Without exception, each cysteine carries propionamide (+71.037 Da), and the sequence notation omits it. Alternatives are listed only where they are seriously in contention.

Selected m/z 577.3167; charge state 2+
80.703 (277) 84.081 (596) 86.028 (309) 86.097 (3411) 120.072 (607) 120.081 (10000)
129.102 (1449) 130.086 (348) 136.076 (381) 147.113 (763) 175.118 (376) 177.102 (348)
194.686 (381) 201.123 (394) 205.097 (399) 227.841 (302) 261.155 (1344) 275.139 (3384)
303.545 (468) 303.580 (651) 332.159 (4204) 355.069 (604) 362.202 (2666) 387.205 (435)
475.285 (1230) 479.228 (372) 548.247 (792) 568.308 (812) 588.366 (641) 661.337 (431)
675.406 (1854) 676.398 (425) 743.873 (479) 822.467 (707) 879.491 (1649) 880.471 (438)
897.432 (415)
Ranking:
- [Formyl]-VFGFSLITNK, probability 90%
PTMs: formylation on the N-terminus; Calculated monoisotopic mass: 1152.6179 Da; Mass error: +0.8 ppm; Measured neutral mass: 1152.619 Da
Fragment annotation: 84.08 immonium K-NH3, 86.10 immonium L/I, 120.08 immonium F, 129.10 y1-H2O+, 130.09 y1-NH3+, 147.11 y1+, 177.10 internal-FG-CO, 201.12 internal-SL, 205.10 internal-FG, 261.16 y2+, 275.14 b2+, 332.16 b3+, 362.20 y3+, 475.29 y4+, 479.23 b4+, 548.25 b5-H2O+, 568.31 parent-H2O++, 588.37 y5+, 661.34 b6-H2O+, 675.41 y6+, 822.47 y7+, 879.49 y8+

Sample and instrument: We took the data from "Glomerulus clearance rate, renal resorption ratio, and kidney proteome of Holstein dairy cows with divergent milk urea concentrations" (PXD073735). Sample from Bos taurus. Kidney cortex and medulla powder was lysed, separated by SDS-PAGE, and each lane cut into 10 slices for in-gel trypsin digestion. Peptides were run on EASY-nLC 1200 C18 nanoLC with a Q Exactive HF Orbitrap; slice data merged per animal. Experimental condition: strain: German Holstein; material: kidney cortex and medulla; medium: total mixed ration, 15% crude protein. The peptides come from proteins digested with trypsin. For these measurements the instrument was Q Exactive HF.